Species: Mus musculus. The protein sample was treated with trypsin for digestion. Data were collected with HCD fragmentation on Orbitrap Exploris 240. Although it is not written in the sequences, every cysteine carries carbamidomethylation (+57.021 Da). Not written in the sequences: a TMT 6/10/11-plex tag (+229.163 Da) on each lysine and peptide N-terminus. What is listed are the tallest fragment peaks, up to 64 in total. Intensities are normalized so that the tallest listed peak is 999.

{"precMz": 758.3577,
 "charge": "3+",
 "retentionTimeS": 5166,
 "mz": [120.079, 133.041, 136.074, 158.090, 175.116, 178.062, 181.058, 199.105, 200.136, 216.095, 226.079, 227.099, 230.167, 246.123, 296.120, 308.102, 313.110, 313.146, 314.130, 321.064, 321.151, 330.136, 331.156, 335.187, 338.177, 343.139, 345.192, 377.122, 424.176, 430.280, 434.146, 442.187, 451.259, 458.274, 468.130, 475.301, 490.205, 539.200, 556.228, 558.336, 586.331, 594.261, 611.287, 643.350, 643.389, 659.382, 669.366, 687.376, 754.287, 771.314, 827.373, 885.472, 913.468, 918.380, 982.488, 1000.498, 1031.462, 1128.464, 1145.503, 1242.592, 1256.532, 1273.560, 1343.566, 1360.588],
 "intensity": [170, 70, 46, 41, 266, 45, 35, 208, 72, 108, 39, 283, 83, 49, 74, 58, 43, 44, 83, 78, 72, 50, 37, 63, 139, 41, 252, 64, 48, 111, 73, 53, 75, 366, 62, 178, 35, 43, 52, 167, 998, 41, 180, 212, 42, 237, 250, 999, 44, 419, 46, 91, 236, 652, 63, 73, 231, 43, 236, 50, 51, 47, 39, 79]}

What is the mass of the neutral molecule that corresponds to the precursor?
2272.051 Da; that is (m/z − 1.00728) times 3.

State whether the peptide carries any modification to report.
No, nothing to report.

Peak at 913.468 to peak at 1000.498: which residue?
The peaks are 87.030 apart, matching serine (S) with residue mass 87.032.

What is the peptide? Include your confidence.
DLQTPESQNLFCCLYR
Probability correct: 0.99

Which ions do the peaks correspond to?
- y1, 175.116
- y2, 338.177
- y3, 451.259
- y4, 611.287
- y5, 771.314
- y6, 918.380
- y7, 1031.462
- y8, 1145.503
- y9, 1273.560
- y10, 1360.588
- b1, 345.192
- b2, 458.274
- b3, 586.331
- b4, 687.376
- b6, 913.468
- b7, 1000.498
- b9, 1242.592
- y1-17, 158.090
- y2-17, 321.151
- y4-17, 594.261
- y5-17, 754.287
- y9-17, 1256.532
- y10-17, 1343.566
- b4-18, 669.366
- b7-18, 982.488
- a2, 430.280
- a3, 558.336
- a4, 659.382
- a6, 885.472
- TP internal, 199.105
- SQ internal, 216.095
- PE internal, 227.099
- PES-18 internal, 296.120
- FC internal, 308.102
- PES internal, 314.130
- CC internal, 321.064
- SQN internal, 330.136
- CCL internal, 434.146
- PESQ internal, 442.187
- FCC internal, 468.130
- PESQN internal, 556.228
- imm(F), 120.079
- imm(C(cam)), 133.041
- imm(Y), 136.074
- cleaved tag, 230.167